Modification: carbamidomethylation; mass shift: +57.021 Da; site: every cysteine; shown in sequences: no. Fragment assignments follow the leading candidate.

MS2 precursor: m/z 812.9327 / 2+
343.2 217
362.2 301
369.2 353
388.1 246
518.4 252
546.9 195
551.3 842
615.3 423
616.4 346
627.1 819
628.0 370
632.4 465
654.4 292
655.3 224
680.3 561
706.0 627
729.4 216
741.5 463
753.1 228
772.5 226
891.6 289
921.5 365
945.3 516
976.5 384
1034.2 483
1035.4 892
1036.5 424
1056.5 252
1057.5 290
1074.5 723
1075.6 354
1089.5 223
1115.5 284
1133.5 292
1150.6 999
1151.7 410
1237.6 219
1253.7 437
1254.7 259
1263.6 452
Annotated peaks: b3+ = 362.2 | y3+ = 388.1 | y8++ = 518.4 | y4+ = 551.3 | y10++ = 632.4 | y5+ = 680.3 | y11++ = 706.0 | y12++ = 741.5 | y7+ = 921.5 | b8+ = 945.3 | y8+ = 1035.4 | y8+ iso1 = 1036.5 | b9-H2O+ = 1056.5 | b9-NH3+ = 1057.5 | b9+ = 1074.5 | b9+ iso1 = 1075.6 | y9-NH3+ = 1133.5 | y9+ = 1150.6 | y9+ iso1 = 1151.7 | b10+ = 1237.6 | y10+ = 1263.6
Assignment: (+42.01)-TAFLDNKLEYLQK (prob. 0.99)
Calculated monoisotopic mass: 1623.8508 Da; Precursor mass error: +0.0 ppm; Intensity explained: 61%; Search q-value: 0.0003; Source protein: Adenylate kinase (TCDM_04158, V5BH98); Taxon: Trypanosoma cruzi; Measured neutral mass: 1623.851 Da; Stretches of unproven order: K7-L8, L11-K13

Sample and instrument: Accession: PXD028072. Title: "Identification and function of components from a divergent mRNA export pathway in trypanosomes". The sample is from Trypanosoma cruzi Dm28c. Conditions of this sample: strain: Dm28c; genotype: wild type. Proteins were subjected to digestion with trypsin. Source instrument: LTQ Orbitrap XL ETD. Low-resolution MS/MS; allow 0.5 m/z on fragment masses.